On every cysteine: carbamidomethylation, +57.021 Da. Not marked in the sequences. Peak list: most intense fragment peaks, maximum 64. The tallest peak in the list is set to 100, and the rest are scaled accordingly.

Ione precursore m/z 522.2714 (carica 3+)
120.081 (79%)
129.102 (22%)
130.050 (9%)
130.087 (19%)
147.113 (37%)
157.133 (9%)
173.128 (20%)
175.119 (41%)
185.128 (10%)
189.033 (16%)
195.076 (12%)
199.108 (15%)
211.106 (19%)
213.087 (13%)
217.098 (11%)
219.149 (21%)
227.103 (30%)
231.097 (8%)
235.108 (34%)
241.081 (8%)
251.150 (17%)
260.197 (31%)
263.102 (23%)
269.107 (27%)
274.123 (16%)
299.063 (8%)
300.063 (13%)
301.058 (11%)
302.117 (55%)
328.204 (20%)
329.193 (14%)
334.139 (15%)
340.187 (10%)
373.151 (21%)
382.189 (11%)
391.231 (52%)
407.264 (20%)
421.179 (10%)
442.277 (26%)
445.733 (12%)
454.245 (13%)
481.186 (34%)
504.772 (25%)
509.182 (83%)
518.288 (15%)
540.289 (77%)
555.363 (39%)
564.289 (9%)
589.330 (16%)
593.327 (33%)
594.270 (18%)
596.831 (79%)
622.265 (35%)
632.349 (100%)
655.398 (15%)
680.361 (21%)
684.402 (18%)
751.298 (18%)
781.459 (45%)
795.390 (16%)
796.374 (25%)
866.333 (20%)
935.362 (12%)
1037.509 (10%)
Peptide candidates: {"[Formyl]-CLALATHDNPLRR": "probable, 90%"}
Molecular formula: C65H109N23O20S; Precursor mass error: -1.0 ppm; Explained intensity: 31%; Backbone bonds with an ion: 9 of 12; Organism: Homo sapiens; Order not fixed by the main ion series: N9-R12
Matched peaks: 175.12 -> y1 | 655.40 -> y5 | 328.20 -> y5²⁺ | 454.25 -> y7²⁺ | 504.77 -> y8²⁺ | 540.29 -> y9²⁺ | 596.83 -> y10²⁺ | 632.35 -> y11²⁺ | 189.03 -> b1 | 302.12 -> b2 | 373.15 -> b3 | 795.39 -> b7 | 445.73 -> y7-NH3²⁺ | 274.12 -> a2

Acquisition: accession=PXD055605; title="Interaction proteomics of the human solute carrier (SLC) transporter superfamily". Sample source (organism): Homo sapiens. Sample conditions: strain: HEK 293 Jump In T-REx; material: cells; genotype: overexpression of strep-HA-tagged SLC15A3; treatment: doxycycline induction; dose: 1 µg/mL doxycycline; time: 24 h induction; medium: high-glucose DMEM with 10% FBS; extract: StrepTactin affinity purification. Protease: trypsin. Recorded with HCD fragmentation (instrument: Q Exactive).